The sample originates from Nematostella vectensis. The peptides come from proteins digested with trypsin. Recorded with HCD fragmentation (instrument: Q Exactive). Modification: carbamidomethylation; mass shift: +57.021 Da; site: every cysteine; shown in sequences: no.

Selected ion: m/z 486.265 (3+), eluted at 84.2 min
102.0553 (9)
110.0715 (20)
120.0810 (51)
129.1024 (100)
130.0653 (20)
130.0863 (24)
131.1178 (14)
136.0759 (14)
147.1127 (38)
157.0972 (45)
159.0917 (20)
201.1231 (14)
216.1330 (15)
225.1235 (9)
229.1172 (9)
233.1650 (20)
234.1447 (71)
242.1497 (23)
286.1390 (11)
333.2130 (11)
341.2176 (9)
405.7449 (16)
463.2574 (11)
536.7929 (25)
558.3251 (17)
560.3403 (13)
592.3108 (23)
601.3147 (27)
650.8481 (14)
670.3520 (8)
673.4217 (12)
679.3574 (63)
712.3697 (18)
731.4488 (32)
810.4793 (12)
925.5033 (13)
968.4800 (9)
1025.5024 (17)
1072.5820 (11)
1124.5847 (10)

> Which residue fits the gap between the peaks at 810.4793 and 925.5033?
For a gap of 115.0240, the match is aspartate (D), with residue mass 115.0269.

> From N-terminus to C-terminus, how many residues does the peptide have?
A total of 13 residues.

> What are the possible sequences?
VGVEFDHLNLVSK, 99%

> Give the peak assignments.
* 129.1024 = a2
* 234.1447 = y2
* 679.3574 = y12²⁺
* 120.0810 = imm(F)
* 157.0972 = b2
* 147.1127 = y1
* 601.3147 = y10²⁺
* 536.7929 = y9²⁺
* 130.0863 = y1-NH3
* 592.3108 = y10-H2O²⁺
* 110.0715 = imm(H)
* 405.7449 = y7²⁺
* 216.1330 = y2-H2O
* 650.8481 = y11²⁺
* 201.1231 = internal-VE-CO
* 925.5033 = y8
* 560.3403 = y5
* 810.4793 = y7
* 673.4217 = y6
* 463.2574 = y8²⁺
* 286.1390 = internal-GVE
* 1072.5820 = y9
* 333.2130 = y3
* 102.0553 = imm(E)
* 229.1172 = internal-VE
* 341.2176 = internal-LNL
* 670.3520 = y12-H2O²⁺

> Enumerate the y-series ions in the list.
y1, y2, y3, y5, y6, y7, y8, y9, y10, y11 and y12.

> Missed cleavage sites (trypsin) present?
It has none.